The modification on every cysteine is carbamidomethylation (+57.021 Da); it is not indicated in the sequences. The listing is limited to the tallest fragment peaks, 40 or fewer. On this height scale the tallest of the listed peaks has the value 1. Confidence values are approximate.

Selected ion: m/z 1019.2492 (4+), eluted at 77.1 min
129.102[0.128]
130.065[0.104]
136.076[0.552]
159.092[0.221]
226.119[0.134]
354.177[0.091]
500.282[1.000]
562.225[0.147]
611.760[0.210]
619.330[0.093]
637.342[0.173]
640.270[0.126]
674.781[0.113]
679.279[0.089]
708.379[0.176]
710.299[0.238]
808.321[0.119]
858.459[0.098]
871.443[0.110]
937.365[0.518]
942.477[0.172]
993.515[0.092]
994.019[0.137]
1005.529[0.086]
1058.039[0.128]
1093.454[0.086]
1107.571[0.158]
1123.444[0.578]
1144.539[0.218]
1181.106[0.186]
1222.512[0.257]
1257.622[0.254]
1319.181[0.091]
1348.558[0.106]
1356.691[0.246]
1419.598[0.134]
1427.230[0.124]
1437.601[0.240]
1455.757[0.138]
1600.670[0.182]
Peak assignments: 500.282: y4, 637.342: y5 +H, 708.379: y6 +A, 871.443: y7 +Y, 942.477: y8 +A, 1144.539: y10 +SD, 1257.622: y11 +L, 1356.691: y12 +V, 1455.757: y13 +V, 993.515: y18++, 1058.039: y19++ +E, 1107.571: y20++ +V, 1181.106: y21++ +F, 1319.181: y23++ +YL, 679.279: b7, 808.321: b8 +E, 937.365: b9 +E, 1123.444: b10 +W, 562.225: b10++, 1222.512: b11 +V, 611.760: b11++, 640.270: b12++ +G, 1437.601: b14 +SA, 1600.670: b15 +Y, 129.102: y1-H2O, 1348.558: b13-H2O, 674.781: b13-H2O++, 1419.598: b14-H2O, 710.299: b14-H2O++, 226.119: PQ internal, 354.177: PQQ internal, 136.076: immonium Y, 159.092: immonium W, 994.019: y18++ iso1
Proposed sequence: (+43.01)-AAGQNGHEEWVGSAYLFVESSLDKVVLSDAYAHPQQK [firm, 99%]
PTMs: carbamylation on the N-terminus; Formula: C181H269N49O59; Intensity explained: 93%; Cleavages seen: 21 of 36; Taxon: Homo sapiens; Neutral mass: 4072.968 Da

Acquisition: The sample was taken from Homo sapiens. Recorded for this sample: clinical group: histologically normal; time: fetal; material: testis; extract: basic reversed-phase peptide fractionation; method: basic reversed-phase fractionation, LTQ Orbitrap Elite; fraction: 22. Digestion enzyme: trypsin. Fragmentation method: HCD.